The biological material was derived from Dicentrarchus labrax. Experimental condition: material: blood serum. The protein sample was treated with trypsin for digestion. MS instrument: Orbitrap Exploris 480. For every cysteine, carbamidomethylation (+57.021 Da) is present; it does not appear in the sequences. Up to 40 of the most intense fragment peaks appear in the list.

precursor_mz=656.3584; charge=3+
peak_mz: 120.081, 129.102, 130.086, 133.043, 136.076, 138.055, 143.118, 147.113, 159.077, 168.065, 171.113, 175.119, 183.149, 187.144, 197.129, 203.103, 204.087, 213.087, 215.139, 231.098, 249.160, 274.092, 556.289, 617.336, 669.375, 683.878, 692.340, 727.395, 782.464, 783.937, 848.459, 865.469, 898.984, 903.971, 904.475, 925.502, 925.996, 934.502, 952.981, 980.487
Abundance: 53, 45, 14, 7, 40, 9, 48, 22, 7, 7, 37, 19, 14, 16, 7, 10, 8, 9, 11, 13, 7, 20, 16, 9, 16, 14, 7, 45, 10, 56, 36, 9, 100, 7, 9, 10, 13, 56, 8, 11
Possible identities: {"VATELSGEREIILFAYR": "high, 99%"}
Calculated mass: 1966.0524 Da
Bonds covered: 10 of 16
Protein match: Pentraxin family member (LOC127356681, A0A8C4I259)
Stretches of unproven order: G7-I11, F14-Y16
Fragment ions: 175.119 -> y1, 556.289 -> y4, 669.375 -> y5, 782.464 -> y6, 683.878 -> y11^2, 727.395 -> y12^2, 783.937 -> y13^2, 848.459 -> y14^2, 898.984 -> y15^2, 934.502 -> y16^2, 171.113 -> b2, 925.502 -> y16-18^2, 925.996 -> y16-17^2, 143.118 -> a2, 203.103 -> internal TE-28, 213.087 -> internal TE-18, 231.098 -> internal TE, 120.081 -> imm(F), 136.076 -> imm(Y)